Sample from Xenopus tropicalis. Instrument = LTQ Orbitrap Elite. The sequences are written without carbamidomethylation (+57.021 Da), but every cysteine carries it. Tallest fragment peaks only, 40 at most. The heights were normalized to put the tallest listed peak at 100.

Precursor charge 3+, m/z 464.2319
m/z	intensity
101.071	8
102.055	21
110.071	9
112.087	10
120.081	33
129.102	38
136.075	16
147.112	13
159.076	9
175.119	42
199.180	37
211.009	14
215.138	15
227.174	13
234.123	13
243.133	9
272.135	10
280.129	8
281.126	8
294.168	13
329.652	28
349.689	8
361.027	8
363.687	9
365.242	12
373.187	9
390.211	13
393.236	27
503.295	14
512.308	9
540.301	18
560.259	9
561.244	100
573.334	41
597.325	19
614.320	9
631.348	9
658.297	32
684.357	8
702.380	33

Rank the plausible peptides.
- NFKIETPPCQ(+0.98)R (confidence 99%)

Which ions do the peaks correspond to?
102.055 = imm. E | 112.087 = imm. R-NH3 | 120.081 = imm. F | 175.119 = y1 | 234.123 = a2 | 281.126 = y4++ | 329.652 = y5++ | 373.187 = b3-NH3 | 390.211 = b3 | 503.295 = b4 | 561.244 = y4 | 658.297 = y5

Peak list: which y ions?
y1, y4 and y5.

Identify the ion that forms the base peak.
The peak at m/z 561.244 is the ion y4, which here means the last 4 residues (PCQR), charge 1+.

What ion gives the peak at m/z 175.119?
Ion y1 is the peak at m/z 175.119: the last residue (R), charge 1+.

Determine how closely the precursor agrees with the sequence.
Error +2.0 ppm vs. calculated m/z 464.2310.